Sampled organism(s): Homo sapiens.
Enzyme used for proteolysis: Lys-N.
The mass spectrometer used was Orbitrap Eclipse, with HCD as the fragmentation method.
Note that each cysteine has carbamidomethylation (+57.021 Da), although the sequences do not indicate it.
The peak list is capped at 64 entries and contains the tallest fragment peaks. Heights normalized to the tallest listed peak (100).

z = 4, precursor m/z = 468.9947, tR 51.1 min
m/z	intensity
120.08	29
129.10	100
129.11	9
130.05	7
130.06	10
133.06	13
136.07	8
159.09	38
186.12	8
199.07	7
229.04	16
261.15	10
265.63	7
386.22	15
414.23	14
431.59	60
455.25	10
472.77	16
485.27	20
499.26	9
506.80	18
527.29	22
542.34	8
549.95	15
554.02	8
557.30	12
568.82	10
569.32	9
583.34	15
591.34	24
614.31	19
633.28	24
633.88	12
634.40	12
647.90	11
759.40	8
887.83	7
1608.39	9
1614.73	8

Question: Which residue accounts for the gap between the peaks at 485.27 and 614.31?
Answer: They sit 129.04 apart, and that matches glutamate (E) (residue mass 129.04).

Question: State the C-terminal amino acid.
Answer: That is asparagine (N).

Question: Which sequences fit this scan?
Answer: KGVEAEEWGKFLHTKN 99%

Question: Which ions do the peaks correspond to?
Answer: y1 (133.06); y2 (261.15); y4 (499.26); y6 (759.40); y8++ (472.77); b2 (186.12); b4 (414.23); b5 (485.27); b6 (614.31); imm. F (120.08); imm. W (159.09)

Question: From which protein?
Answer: Isoform 6 of Dynamin-1-like protein (DNM1L, O00429-6), residues 96 to 111.

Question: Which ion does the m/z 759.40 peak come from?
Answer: The ion observed at m/z 759.40 is y6. It represents the last 6 residues (FLHTKN), charge 1+.